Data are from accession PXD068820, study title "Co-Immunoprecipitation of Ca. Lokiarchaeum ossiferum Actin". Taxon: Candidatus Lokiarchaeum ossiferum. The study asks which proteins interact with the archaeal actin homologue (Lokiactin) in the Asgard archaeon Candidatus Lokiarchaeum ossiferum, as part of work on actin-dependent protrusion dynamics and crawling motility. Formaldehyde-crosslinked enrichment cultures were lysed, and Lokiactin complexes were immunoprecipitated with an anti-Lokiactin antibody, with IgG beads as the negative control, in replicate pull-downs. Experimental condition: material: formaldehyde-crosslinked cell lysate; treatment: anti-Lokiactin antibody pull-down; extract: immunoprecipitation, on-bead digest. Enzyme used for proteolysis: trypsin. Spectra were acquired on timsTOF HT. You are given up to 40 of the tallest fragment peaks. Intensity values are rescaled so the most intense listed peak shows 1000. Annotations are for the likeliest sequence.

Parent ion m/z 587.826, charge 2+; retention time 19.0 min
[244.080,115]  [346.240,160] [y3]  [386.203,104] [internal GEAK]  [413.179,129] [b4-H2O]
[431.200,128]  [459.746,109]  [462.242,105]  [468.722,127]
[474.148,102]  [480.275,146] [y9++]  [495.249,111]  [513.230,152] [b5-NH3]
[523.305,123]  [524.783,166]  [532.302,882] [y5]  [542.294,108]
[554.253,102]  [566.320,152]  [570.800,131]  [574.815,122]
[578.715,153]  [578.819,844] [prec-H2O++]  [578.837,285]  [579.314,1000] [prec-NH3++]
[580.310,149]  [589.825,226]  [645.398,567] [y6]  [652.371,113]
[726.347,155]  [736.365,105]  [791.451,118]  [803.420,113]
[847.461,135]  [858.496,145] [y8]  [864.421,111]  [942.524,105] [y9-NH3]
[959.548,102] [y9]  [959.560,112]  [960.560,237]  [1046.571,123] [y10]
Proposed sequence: QSTNVLGEAKK [0.99]
PTMs: none
Elemental formula: C49H87N15O18
Backbone bonds with an ion: 6 of 10
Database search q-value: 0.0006
Source protein: Immunoglobulin G-binding protein A (spa, P38507)
Position in protein: 135-145
Taxon: Staphylococcus aureus
Measured neutral mass: 1173.637 Da
Cleavage: one end was not made by the enzyme
Residues whose order the peaks leave open: N4-V5, G7-E8, A9-K11